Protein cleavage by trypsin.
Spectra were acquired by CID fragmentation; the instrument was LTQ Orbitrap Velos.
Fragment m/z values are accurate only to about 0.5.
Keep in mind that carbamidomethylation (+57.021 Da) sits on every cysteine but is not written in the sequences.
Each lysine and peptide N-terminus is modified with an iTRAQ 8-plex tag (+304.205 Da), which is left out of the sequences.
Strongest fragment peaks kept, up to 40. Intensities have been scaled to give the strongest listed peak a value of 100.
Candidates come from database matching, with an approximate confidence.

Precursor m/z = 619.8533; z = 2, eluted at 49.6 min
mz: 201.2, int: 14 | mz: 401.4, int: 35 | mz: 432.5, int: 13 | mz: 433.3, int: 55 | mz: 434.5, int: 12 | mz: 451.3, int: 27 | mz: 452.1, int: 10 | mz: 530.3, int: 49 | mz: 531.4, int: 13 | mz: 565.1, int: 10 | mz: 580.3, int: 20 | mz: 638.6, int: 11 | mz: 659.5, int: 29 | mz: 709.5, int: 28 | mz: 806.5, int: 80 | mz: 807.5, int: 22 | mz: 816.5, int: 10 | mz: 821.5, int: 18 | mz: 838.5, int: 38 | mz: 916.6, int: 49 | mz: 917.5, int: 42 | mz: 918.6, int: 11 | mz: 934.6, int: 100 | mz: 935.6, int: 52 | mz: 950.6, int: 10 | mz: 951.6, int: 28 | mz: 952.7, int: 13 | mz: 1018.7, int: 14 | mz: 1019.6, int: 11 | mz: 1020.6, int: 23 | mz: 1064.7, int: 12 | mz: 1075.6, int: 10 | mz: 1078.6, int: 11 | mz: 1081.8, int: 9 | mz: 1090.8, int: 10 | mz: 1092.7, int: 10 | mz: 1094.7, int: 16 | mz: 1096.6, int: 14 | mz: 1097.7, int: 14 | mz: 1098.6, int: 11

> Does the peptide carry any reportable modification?
Modifications to report: none.

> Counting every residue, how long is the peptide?
The peptide is 7 residues long.

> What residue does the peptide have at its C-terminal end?
Arginine [R].

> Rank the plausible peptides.
  QFEELLR 0.99

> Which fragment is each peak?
{"y3": 401.4, "b1": 433.3, "b1 M+1": 434.5, "y4": 530.3, "y4 M+1": 531.4, "b2": 580.3, "y5": 659.5, "b3": 709.5, "y6": 806.5, "y6 M+1": 807.5, "b4-NH3": 821.5, "b4": 838.5, "b5-NH3": 934.6, "b5-NH3 M+1": 935.6, "b5": 951.6, "b5 M+1": 952.7, "b6": 1064.7}

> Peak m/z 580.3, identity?
The peak at m/z 580.3 is b2: the first 2 residues (QF), charge 1+.

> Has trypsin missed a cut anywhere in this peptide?
The peptide contains none.

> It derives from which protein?
Glutaredoxin-3 (Glrx3, Q9JLZ1, Rattus norvegicus), residues 23 to 29.

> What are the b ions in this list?
b1, b2, b3, b4, b5 and b6.